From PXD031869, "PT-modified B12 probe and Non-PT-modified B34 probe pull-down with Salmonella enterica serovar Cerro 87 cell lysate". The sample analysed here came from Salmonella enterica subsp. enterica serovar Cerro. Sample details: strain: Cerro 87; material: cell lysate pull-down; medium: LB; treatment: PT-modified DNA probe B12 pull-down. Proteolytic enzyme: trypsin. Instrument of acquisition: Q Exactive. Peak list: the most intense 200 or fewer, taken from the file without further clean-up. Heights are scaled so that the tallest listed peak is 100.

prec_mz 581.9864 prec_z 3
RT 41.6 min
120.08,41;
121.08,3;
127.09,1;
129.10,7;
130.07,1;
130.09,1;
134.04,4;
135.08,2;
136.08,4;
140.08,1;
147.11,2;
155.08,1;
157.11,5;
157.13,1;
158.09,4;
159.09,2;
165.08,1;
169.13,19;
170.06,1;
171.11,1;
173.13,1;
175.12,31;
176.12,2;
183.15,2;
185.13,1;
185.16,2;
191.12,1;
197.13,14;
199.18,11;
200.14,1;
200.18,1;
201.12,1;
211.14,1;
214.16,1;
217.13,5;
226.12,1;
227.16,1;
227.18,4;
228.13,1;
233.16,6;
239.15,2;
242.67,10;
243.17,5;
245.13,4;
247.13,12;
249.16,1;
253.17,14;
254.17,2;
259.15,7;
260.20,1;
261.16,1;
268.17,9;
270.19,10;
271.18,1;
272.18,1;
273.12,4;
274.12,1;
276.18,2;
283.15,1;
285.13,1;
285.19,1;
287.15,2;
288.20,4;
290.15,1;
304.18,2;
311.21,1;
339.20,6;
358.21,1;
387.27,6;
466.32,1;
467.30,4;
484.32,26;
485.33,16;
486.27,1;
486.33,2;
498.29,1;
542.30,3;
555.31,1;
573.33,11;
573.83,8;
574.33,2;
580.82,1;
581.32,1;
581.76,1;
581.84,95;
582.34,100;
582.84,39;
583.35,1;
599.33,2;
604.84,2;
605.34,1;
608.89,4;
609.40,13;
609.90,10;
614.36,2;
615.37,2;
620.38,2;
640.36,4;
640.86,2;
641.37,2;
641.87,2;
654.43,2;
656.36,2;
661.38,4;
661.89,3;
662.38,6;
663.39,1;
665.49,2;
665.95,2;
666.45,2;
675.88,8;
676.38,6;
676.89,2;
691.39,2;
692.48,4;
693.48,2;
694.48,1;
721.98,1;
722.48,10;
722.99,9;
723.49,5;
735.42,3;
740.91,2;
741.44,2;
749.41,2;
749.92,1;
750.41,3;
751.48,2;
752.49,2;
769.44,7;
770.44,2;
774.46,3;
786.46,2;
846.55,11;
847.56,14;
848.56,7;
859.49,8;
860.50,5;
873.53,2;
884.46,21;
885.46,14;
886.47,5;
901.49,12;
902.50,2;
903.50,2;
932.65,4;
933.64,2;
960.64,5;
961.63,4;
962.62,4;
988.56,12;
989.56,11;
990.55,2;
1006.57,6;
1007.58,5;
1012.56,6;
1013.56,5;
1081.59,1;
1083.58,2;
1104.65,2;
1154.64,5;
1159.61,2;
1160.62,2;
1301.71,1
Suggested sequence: LRPMTGLDKPVAAFLD, 0.99
PTMs: none
Elemental formula: C79H130N20O22S
Monoisotopic mass: 1742.9389 Da
Error: -0.9 ppm
Explained intensity: 24%
Cleavages seen: 13 of 15
Cleavage: one end was not made by the enzyme
Residues whose order the peaks leave open: L1-R2, P3-M4
Ion assignments:
* 134.04 = y1 +D
* 247.13 = y2 +L
* 270.19 = b2 +LR
* 498.29 = b4 +PM
* 599.33 = b5 +T
* 656.36 = b6 +G
* 769.44 = b7 +L
* 884.46 = b8 +D
* 1012.56 = b9 +K
* 555.31 = b10^2 +P
* 604.84 = b11^2 +V
* 640.36 = b12^2 +A
* 675.88 = b13^2 +A
* 749.41 = b14^2 +F
* 253.17 = b2-NH3
* 127.09 = b2-NH3^2
* 175.12 = b3-H2O^2
* 740.91 = b14-NH3^2
* 268.17 = PVA internal
* 290.15 = AAF internal
* 339.20 = PVAA internal
* 120.08 = imm(F)
* 121.08 = imm(F) iso1
* 254.17 = b2-NH3 iso1
* 605.34 = b11^2 iso1
* 640.86 = b12^2 iso1
* 641.37 = b12^2 iso2
* 641.87 = b12^2 iso3
* 676.38 = b13^2 iso1
* 749.92 = b14^2 iso1
* 885.46 = b8 iso1
* 886.47 = b8 iso2
* 1013.56 = b9 iso1